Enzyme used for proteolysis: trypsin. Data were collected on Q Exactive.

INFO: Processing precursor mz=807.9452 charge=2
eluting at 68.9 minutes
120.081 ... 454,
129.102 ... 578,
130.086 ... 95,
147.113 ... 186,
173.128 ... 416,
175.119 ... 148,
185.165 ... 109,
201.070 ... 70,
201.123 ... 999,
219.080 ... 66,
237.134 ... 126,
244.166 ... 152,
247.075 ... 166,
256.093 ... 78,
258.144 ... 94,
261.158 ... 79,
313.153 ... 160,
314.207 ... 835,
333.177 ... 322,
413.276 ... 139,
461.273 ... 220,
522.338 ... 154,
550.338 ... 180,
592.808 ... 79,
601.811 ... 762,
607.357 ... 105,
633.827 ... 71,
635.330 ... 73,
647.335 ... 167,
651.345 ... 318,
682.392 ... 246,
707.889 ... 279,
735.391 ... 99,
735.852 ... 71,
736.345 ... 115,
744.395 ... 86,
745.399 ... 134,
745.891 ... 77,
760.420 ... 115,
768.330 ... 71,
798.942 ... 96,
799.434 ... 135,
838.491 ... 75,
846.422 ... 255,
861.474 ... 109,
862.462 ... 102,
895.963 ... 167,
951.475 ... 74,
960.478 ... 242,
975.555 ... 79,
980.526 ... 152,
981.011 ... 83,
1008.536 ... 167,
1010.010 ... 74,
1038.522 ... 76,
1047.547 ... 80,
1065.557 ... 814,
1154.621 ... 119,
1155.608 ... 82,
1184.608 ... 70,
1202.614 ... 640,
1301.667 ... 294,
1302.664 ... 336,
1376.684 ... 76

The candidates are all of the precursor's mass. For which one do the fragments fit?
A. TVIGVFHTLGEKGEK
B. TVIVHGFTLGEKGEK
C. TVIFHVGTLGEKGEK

Answer B: TVIVHGFTLGEKGEK. b and y ion matches: 12 for A, 18 for B and 12 for C.

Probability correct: 99%
Ion assignments:
ion	m/z
b2	201.123
b3	314.207
y10	1065.557
y11++	601.811
y11	1202.614
y1-H2O	129.102
imm F	120.081
a2	173.128
y3	333.177
y12++	651.345
y13++	707.889
y4	461.273
y1	147.113
b5	550.338
y9	1008.536
y6	647.335
a5	522.338
b4	413.276
precursor-NH3++	799.434
VH internal	237.134
b11	1154.621
y7	760.420
y8	861.474
b6	607.357
precursor-H2O++	798.942
y1-NH3	130.086
y2-H2O	258.144
y10-H2O	1047.547
y11-H2O++	592.808
y11-H2O	1184.608